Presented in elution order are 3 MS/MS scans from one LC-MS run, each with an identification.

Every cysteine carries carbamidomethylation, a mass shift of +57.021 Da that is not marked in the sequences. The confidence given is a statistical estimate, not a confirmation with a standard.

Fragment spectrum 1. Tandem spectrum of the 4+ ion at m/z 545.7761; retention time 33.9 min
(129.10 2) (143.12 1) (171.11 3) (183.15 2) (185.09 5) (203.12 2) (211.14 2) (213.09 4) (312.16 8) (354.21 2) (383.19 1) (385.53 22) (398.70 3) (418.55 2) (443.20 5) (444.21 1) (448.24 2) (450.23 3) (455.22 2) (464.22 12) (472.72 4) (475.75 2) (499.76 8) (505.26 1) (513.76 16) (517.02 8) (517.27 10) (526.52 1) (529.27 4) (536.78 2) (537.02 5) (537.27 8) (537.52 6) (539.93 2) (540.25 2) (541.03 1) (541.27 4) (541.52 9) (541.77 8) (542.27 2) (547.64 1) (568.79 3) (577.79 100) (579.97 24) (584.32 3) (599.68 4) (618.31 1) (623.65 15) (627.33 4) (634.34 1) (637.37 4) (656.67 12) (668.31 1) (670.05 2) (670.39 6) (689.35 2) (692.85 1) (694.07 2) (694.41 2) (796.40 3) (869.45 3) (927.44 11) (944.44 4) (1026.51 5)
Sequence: DPVMPQKMVPLGDSNSHSLK
Match probability: 99%
Not ruled out: none in contention
Residues the ladder does not order: G12-K20
Peak identities: 577.79: y(11) 2+, 579.97: y(16) 3+, 385.53: y(11) 3+, 513.76: b(9) 2+, 623.65: y(17) 3+, 464.22: b(8) 2+, 656.67: y(18) 3+, 927.44: b(8), 517.27: y(19) 4+ isotope, 541.52: prec-NH3 4+, 312.16: b(3), 517.02: y(19) 4+, 541.77: prec-NH3 4+ isotope, 443.20: b(4), 1026.51: b(9), 185.09: a(2), 627.33: y(12) 2+, 541.27: prec-H2O 4+, 529.27: y(10) 2+, 944.44: y(9), 213.09: b(2), 472.72: y(9) 2+, 568.79: y(11)-H2O 2+, 869.45: y(16) 2+, 584.32: internal PQKMV, 796.40: b(7), 171.11: internal LG, 398.70: b(7) 2+, 183.15: internal PL-CO, 540.25: b(5), 418.55: y(12) 3+, 455.22: b(8)-H2O 2+, 354.21: internal PQK, 129.10: y(1)-H2O, 211.14: internal PL, 692.85: y(13) 2+, 383.19: internal PLGD, 143.12: internal LG-CO, 668.31: b(6)

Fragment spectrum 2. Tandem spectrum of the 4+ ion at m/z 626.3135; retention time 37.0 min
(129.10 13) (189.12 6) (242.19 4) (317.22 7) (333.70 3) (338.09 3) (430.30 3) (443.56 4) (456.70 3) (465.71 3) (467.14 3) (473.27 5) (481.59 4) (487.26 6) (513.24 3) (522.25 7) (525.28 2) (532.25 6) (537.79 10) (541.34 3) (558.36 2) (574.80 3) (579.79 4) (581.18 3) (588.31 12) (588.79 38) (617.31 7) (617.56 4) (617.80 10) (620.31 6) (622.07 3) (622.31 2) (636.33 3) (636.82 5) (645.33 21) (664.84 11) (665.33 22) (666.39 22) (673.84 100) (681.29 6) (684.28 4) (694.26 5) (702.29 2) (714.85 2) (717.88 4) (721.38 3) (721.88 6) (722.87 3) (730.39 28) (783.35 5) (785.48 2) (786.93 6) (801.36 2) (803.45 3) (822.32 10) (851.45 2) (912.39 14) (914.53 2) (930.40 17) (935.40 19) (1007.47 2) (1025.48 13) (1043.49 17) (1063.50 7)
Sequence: EDEEKAVEILGNTEAAHPPSPIR
Match probability: 90%
Not ruled out: none in contention
Residues the ladder does not order: E1-A6, P18-R23
Peak identities: 673.84: y(13) 2+, 730.39: y(14) 2+, 665.33: y(13)-NH3 2+, 666.39: y(6), 645.33: y(12) 2+, 1043.49: b(9), 930.40: b(8), 912.39: b(8)-H2O, 1025.48: b(9)-H2O, 588.31: y(11) 2+, 664.84: y(13)-H2O 2+, 537.79: y(10) 2+, 522.25: b(9) 2+, 786.93: y(15) 2+, 721.88: y(14)-NH3 2+, 487.26: y(14) 3+, 473.27: y(9) 2+, 636.82: y(12)-NH3 2+, 783.35: b(7)-H2O, 684.28: b(6)-H2O, 456.70: b(8)-H2O 2+, 513.24: b(9)-H2O 2+, 721.38: y(14)-H2O 2+, 803.45: y(7), 333.70: y(6) 2+, 465.71: b(8) 2+, 622.07: prec-NH3 4+, 636.33: y(12)-H2O 2+, 622.31: prec-NH3 4+ isotope, 801.36: b(7), 702.29: b(6), 851.45: y(16) 2+, 1007.47: b(19)-NH3 2+

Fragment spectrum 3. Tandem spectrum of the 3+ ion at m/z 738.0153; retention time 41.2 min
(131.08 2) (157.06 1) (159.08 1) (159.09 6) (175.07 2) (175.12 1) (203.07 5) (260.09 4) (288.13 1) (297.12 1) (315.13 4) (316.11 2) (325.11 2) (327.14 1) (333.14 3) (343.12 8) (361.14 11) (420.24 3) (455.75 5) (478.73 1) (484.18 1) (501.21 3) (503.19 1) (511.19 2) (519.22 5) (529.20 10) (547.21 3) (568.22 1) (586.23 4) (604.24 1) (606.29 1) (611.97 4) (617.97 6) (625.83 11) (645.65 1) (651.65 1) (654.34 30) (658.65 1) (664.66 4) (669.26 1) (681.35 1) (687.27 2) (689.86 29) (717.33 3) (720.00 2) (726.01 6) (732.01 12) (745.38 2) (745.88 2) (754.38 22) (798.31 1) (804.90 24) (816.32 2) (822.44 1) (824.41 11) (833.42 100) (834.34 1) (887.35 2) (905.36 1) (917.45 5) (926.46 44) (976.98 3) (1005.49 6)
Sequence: SDGTWGTEAGPGWAPWPRGAR
Match probability: 99%
Not ruled out: none in contention
Residues the ladder does not order: S1-D2, P11-W13, P15-A20
Peak identities: 833.42: y(16) 2+, 926.46: y(17) 2+, 654.34: y(12) 2+, 689.86: y(13) 2+, 804.90: y(15) 2+, 754.38: y(14) 2+, 732.01: prec-H2O 3+, 824.41: y(16)-H2O 2+, 361.14: b(4), 625.83: y(11) 2+, 529.20: b(5)-H2O, 343.12: b(4)-H2O, 1005.49: y(19) 2+, 159.09: imm(W), 455.75: y(8) 2+, 917.45: y(17)-H2O 2+, 203.07: b(2), 519.22: a(5), 260.09: b(3), 586.23: b(6)-H2O, 420.24: y(7) 2+, 547.21: b(5), 333.14: a(4), 976.98: y(18) 2+, 687.27: b(7)-H2O, 816.32: b(8)-H2O, 887.35: b(9)-H2O, 745.88: y(14)-H2O 2+ isotope, 131.08: internal GT-CO, 175.07: a(2), 745.38: y(14)-H2O 2+, 681.35: y(13)-NH3 2+, 159.08: internal GT, 175.12: y(1), 604.24: b(6), 905.36: b(9), 288.13: internal TW, 822.44: y(7)-NH3, 651.65: y(18) 3+

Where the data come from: The sample: run type: standard. Peptide fragmentation: HCD. The peptides are synthetic standards.